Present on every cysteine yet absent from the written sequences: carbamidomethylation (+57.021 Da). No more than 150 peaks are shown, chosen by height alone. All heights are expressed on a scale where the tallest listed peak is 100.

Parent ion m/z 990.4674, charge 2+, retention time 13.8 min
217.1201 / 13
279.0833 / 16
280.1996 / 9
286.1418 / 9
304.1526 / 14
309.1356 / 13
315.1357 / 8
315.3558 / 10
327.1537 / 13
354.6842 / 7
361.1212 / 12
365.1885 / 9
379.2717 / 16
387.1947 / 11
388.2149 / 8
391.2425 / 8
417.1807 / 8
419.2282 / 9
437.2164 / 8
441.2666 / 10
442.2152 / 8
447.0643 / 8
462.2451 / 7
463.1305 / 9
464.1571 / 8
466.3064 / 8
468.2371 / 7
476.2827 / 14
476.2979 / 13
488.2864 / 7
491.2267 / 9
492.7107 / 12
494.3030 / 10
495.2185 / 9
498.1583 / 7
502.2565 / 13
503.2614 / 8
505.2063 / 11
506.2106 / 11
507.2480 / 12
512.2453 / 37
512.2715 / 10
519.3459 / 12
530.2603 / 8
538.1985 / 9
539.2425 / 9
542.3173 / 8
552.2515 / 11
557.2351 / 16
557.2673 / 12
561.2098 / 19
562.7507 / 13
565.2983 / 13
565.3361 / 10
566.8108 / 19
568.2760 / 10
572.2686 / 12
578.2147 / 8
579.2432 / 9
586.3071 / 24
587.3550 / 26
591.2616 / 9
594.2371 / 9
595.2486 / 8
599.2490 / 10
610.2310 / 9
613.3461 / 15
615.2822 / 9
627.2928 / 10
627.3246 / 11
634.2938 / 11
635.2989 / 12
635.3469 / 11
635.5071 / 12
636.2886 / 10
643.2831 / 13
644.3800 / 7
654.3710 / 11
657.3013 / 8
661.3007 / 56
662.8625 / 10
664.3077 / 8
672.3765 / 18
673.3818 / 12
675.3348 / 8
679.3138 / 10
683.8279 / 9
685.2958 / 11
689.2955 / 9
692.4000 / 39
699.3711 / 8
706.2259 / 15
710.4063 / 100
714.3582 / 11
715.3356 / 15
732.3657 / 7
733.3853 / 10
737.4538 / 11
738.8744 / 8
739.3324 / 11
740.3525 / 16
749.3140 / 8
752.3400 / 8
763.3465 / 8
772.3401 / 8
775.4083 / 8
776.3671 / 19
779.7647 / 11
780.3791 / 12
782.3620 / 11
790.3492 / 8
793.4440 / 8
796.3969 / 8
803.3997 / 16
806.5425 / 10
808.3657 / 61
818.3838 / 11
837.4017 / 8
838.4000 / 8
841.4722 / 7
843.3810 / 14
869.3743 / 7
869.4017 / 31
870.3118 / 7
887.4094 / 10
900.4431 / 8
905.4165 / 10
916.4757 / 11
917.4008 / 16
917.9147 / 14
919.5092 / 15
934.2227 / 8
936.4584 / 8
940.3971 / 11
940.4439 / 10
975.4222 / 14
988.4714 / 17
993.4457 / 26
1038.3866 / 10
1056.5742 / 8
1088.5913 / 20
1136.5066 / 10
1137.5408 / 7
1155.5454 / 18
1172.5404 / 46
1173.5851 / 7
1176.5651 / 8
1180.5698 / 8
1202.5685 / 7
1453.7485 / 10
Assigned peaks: 217.1201 (y2); 304.1526 (y3); 613.3461 (y6); 710.4063 (y7); 988.4714 (y9); 1172.5404 (y11); 530.2603 (b5); 661.3007 (b6); 808.3657 (b7); 905.4165 (b8); 286.1418 (y3-H2O); 692.4000 (y7-H2O); 793.4440 (y8-H3PO4); 512.2453 (b5-H2O); 643.2831 (b6-H2O); 790.3492 (b7-H2O); 887.4094 (b8-H2O); 975.4222 (b9-NH3); 635.2989 (b12-H3PO4++); 683.8279 (b13-H3PO4++); 740.3525 (b14-H3PO4++)
Top candidate: SKNAEMFPSPT(+79.97)PPLVSPT, highly likely, 85%; SKNAEMFPS(+79.97)PTPPLVSPT, less likely, 15%
These differ only in where the modification sits.
Modified residues: phosphorylation on T11
Molecular formula: C85H135N20O30PS
Precursor error: +4.6 ppm
Source protein: Protein SRL3 (SRL3, P36167)
Location: 90-107
Protein's organism: Saccharomyces cerevisiae
Precursor neutral mass: 1978.920 Da
Peptide ends: one end was not made by the enzyme
Order not shown by the fragments: S1-E5, P10-T11, P13-V15, P17-T18

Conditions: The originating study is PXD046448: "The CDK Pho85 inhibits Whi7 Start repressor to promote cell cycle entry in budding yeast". The biological source of the sample is Saccharomyces cerevisiae. Sample details: genotype: pho85 deletion; method: TiO2 phospho enrichment, timsTOF Flex ddaPASEF. Enzyme used for proteolysis: trypsin.